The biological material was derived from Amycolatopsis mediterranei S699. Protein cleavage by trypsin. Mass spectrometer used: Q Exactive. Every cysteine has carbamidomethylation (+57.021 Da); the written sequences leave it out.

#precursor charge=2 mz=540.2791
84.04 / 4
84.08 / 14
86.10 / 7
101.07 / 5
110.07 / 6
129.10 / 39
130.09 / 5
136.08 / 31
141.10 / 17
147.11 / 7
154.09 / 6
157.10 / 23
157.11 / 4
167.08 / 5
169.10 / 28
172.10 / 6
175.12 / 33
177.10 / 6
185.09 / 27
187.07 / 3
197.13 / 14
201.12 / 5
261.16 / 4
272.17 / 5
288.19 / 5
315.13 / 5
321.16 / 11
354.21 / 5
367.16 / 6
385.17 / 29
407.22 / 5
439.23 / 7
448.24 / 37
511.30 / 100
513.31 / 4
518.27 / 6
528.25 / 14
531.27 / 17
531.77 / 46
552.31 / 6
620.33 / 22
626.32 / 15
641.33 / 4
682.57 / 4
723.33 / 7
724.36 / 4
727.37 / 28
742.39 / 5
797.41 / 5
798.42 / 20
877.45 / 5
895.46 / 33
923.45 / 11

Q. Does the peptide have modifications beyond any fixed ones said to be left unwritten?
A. No, none to report.

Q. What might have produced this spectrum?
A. PSPATDPAAPR [0.99]

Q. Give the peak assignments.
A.
- 141.10: int(PA-28)
- 157.10: a2
- 157.11: y1-18
- 167.08: b2-18
- 169.10: int(PA)
- 175.12: y1
- 185.09: b2
- 272.17: y2
- 385.17: int(PATD)
- 439.23: y9-18^2+
- 448.24: y9^2+
- 511.30: y5
- 531.27: prec-18^2+
- 531.77: prec-17^2+
- 626.32: y6
- 727.37: y7
- 798.42: y8
- 877.45: y9-18
- 895.46: y9

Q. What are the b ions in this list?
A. b2.

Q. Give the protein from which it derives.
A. Ribosomal protein uS12 methylthiotransferase RimO (rimO, A0A9R0UBD2), residues 2 to 12.

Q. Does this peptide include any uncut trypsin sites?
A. Zero.